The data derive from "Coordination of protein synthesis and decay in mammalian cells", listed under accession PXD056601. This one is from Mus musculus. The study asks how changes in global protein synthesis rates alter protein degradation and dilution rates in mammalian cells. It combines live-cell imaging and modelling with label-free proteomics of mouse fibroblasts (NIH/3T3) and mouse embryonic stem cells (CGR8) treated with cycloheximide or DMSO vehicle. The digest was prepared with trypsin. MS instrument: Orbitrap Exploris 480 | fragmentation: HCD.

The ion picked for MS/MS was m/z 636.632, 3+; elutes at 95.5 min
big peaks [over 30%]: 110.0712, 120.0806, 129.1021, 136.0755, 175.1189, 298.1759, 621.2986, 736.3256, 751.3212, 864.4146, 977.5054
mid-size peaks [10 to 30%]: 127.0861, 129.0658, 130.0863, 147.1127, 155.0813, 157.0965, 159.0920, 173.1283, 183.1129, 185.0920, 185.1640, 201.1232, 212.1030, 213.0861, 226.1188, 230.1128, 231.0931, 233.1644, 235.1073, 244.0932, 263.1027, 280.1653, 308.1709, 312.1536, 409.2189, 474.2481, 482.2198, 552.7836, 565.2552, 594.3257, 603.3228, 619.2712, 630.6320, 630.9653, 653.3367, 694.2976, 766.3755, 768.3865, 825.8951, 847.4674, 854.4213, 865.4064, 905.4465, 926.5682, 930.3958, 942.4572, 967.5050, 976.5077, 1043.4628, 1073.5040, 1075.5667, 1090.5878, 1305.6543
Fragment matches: 751.3212 is y6, 864.4146 is y7, 136.0755 is imm(Y), 175.1189 is y1, 977.5054 is y8, 630.9653 is prec-NH3^3 iso1, 212.1030 is b2, 565.2552 is y4, 930.3958 is b9, 630.6320 is prec-NH3^3, 1043.4628 is b10, 694.2976 is y5
Peptide candidates:
#1 NPGYPQSEGLLGEC[+57.0215]MVR selected as M+1 (90%)
Modifications: carbamidomethylation on C14
Elemental formula: C80H127N23O27S2
Theoretical neutral mass: 1905.8713 Da
Share of listed intensity explained: 28%
Bond coverage: 7 of 16
Precursor neutral mass: 1906.874 Da (M+1 peak)
Order not shown by the fragments: N1-P2, G3-G9, C14-V16